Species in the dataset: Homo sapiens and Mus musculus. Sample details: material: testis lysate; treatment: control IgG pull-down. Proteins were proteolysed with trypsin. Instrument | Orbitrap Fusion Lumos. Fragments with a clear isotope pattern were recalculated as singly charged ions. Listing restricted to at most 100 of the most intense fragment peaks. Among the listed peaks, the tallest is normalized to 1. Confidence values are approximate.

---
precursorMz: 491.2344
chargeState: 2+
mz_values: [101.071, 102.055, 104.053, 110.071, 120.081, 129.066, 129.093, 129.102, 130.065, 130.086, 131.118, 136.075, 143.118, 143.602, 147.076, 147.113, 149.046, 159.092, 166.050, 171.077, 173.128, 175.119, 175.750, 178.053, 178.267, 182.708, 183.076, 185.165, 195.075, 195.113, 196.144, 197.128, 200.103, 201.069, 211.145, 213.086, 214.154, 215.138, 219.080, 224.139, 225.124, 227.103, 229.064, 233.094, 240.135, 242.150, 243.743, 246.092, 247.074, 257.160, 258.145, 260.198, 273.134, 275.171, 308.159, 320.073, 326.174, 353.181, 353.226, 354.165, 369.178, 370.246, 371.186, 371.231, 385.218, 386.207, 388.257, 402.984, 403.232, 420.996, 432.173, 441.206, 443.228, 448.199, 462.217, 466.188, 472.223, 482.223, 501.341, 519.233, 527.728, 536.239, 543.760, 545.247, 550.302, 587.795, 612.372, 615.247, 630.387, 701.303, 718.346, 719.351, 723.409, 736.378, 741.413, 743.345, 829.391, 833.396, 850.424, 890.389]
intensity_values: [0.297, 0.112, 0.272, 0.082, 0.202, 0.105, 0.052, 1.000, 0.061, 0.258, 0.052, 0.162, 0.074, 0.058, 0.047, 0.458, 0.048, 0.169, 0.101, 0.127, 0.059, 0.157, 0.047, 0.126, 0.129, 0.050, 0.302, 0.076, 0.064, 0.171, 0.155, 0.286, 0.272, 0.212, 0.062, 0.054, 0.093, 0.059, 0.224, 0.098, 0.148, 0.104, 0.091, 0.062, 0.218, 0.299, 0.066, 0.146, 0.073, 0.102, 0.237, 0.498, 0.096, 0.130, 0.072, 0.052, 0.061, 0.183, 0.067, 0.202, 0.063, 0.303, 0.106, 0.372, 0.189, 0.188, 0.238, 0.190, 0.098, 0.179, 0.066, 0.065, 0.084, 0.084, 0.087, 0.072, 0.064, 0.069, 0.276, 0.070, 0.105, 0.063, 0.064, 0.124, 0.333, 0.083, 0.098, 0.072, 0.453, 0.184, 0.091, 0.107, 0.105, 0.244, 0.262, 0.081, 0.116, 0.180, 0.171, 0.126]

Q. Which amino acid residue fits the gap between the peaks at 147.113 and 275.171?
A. The gap comes to 128.058. The residue that fits is glutamine (Q), residue mass 128.059.

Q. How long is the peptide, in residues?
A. 7 amino acid residues.

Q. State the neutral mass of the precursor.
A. In daltons, 980.454, from (m/z − 1.00728) × 2.

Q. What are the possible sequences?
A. MNWFQQK
Probability correct: 99%

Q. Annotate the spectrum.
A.
129.102	y1-H2O
147.113	y1
550.302	y4
101.071	imm(Q)
104.053	imm(M)
130.086	y1-NH3
736.378	y5
258.145	y2-NH3
120.081	imm(F)
385.218	y3-H2O
386.207	y3-NH3
833.396	y6-NH3
850.424	y6
159.092	imm(W)
246.092	b2
275.171	y2
719.351	y5-NH3
257.160	y2-H2O
403.232	y3
229.064	b2-NH3
462.217	internal-WFQ
448.199	internal-NWF
432.173	b3

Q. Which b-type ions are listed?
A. b2 and b3.

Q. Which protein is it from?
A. Ig kappa chain V-III region PC 2880/PC 1229 (P01654, Mus musculus), residues 37 to 43 (other genes whose proteins hold it: 8).